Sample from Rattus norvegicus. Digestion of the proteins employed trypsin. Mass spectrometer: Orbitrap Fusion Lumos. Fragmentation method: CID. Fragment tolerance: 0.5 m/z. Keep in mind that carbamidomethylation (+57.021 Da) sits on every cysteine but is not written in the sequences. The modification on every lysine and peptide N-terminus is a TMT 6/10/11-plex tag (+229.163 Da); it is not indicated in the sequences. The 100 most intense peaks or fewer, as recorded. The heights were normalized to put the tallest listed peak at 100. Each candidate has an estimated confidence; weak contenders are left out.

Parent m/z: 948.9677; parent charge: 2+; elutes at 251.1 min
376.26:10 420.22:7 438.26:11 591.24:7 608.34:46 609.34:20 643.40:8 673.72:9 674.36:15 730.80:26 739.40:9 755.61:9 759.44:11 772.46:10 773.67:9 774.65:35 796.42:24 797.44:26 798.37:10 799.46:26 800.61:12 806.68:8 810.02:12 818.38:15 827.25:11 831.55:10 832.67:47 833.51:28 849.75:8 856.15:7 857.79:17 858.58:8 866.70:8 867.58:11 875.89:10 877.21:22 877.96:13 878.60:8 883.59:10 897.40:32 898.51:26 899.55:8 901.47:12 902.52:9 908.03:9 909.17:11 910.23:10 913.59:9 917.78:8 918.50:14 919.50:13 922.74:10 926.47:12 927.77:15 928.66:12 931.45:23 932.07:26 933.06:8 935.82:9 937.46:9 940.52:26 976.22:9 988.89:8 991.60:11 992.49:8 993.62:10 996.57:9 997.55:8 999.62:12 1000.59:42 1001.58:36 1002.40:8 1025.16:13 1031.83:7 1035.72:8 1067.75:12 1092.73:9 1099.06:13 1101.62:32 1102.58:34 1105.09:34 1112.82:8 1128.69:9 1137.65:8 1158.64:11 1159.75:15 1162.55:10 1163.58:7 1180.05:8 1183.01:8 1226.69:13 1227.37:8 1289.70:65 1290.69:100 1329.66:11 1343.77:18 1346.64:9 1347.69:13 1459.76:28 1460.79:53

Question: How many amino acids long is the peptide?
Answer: It contains 15 residues.

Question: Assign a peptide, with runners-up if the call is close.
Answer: NWIEEVTGMGIGTNF (prob. 0.99)

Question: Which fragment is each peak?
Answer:
1289.70,b9
608.34,y6
1000.59,b6
1101.62,b7
897.40,y9
1459.76,b11
796.42,y8
609.34,y6 isotope
901.47,b5
438.26,y4
1158.64,b8
1329.66,b10-NH3
883.59,b5-H2O
772.46,b4
1346.64,b10
996.57,y10
739.40,y7
643.40,b3
420.22,y4-H2O
591.24,y6-NH3

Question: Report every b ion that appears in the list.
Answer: b3, b4, b5, b6, b7, b8, b9, b10 and b11.

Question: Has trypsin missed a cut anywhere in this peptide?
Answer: There are none.

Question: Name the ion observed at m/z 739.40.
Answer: For m/z 739.40, the assignment is y7: the last 7 residues (MGIGTNF), charge 1+.

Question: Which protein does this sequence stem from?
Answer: Calponin-3 (Cnn3, P37397), residues 34 to 48 (other genes whose proteins hold it: 1).